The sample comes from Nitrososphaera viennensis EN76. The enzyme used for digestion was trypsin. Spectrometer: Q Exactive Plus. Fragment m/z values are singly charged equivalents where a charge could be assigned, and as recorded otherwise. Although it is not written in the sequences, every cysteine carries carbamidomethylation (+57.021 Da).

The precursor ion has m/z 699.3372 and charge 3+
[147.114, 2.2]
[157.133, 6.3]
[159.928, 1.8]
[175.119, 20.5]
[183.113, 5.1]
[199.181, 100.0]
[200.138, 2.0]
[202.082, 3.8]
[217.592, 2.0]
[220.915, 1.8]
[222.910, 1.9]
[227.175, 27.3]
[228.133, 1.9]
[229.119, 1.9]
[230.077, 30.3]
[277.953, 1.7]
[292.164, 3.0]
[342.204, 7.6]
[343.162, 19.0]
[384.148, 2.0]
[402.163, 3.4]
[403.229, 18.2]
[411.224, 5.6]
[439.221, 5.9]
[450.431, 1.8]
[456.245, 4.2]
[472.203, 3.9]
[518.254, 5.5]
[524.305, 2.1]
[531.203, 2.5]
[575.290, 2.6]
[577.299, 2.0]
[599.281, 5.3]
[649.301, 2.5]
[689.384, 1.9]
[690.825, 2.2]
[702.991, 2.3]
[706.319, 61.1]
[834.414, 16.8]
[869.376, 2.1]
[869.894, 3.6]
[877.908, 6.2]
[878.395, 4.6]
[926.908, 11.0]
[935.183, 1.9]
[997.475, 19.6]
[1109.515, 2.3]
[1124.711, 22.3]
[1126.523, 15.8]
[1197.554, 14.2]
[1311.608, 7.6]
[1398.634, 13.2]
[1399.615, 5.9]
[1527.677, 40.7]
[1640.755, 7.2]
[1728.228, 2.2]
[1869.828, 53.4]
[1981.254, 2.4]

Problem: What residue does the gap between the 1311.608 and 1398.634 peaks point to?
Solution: A difference of 87.026 is observed; it matches serine (S), residue mass 87.032.

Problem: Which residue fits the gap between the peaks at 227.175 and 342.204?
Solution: For a gap of 115.029, the match is aspartate (D), with residue mass 115.027.

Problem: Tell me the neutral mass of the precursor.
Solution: That works out to 2094.990 Da: (m/z − 1.00728) × 3.

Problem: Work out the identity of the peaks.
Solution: 175.119: y1+, 403.229: y3+, 518.254: y4+, 649.301: y5+, 706.319: y6+, 834.414: y7+, 997.475: y8+, 1126.523: y9+, 1197.554: y10+, 599.281: y10++, 1311.608: y11+, 1398.634: y12+, 1527.677: y13+, 1640.755: y14+, 877.908: y15++, 1869.828: y16+, 227.175: b2+, 342.204: b3+, 456.245: b4+, 926.908: y16-NH3++, 439.221: b4-NH3+, 199.181: a2+, 200.138: int NL-CO, 202.082: int SN, 228.133: int NL, 229.119: int LD, 230.077: int DN, 292.164: int YK, 343.162: int LDN, 402.163: int ESNA, 472.203: int DNLE

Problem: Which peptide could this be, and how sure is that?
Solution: LLDNLESNAEYKGMDLDR
Probability correct: 99%

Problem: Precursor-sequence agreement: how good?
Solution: Calc. m/z 699.3370, error +0.3 ppm.

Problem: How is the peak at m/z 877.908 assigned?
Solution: The ion at m/z 877.908 is y15++, corresponding to the last 15 residues (NLESNAEYKGMDLDR), charge 2+.

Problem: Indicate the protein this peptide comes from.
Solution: Large ribosomal subunit protein uL22 (rpl22p, A0A060HD96), residues 97 to 114.